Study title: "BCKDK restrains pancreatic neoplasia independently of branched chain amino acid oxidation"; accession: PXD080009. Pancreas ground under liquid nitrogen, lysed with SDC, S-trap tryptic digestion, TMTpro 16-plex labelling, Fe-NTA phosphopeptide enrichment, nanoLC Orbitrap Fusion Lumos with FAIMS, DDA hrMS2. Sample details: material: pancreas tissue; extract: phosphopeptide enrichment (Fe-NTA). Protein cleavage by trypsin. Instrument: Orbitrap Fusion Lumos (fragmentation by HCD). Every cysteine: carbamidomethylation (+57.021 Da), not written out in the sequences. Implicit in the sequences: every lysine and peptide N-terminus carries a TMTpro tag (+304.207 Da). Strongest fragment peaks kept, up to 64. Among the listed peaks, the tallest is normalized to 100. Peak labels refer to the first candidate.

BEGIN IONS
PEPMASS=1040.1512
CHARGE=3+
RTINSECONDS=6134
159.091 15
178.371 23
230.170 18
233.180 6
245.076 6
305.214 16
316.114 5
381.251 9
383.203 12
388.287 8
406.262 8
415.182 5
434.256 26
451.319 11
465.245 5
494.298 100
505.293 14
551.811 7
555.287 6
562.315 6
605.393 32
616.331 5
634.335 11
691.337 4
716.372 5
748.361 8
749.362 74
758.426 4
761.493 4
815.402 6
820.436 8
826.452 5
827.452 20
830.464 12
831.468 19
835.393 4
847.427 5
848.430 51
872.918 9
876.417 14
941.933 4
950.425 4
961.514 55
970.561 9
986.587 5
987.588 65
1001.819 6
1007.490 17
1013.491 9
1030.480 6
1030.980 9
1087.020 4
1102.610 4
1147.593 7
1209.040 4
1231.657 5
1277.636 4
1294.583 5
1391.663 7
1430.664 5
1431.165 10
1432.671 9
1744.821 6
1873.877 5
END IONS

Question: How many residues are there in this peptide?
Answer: Number of residues: 21.

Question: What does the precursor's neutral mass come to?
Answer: It comes to 3117.432 Da, via (m/z − 1.00728) × 3.

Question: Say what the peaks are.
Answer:
| m/z | ion |
|---|---|
| 451.319 | y1 |
| 605.393 | y3 |
| 761.493 | y4 |
| 381.251 | y4^2 |
| 987.588 | y6 |
| 494.298 | y6^2 |
| 1102.610 | y7 |
| 551.811 | y7^2 |
| 1231.657 | y8 |
| 616.331 | y8^2 |
| 716.372 | y10^2 |
| 434.256 | b1 |
| 505.293 | b2 |
| 634.335 | b3 |
| 749.362 | b4 |
| 848.430 | b5 |
| 961.514 | b6 |
| 1147.593 | b7 |
| 1391.663 | b9 |
| 970.561 | y6-NH3 |
| 815.402 | y12-H3PO4^2 |
| 1744.821 | y13-H3PO4 |
| 872.918 | y13-H3PO4^2 |
| 1873.877 | y14-H3PO4 |
| 1030.480 | y15-H3PO4^2 |
| 1087.020 | y16-H3PO4^2 |
| 406.262 | a1 |
| 820.436 | a5 |
| 1007.490 | precursor-H3PO4^3 |
| 245.076 | int(ED) |
| 316.114 | int(AED) |
| 383.203 | int(PER) |
| 415.182 | int(AEDV) |
| 159.091 | imm(W) |
| 305.214 | tag ion |
| 1030.980 | y15-H3PO4^2 13C |

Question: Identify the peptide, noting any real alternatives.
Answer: EAEDVIWEDS(+79.97)EAEEDPERPGK (confident)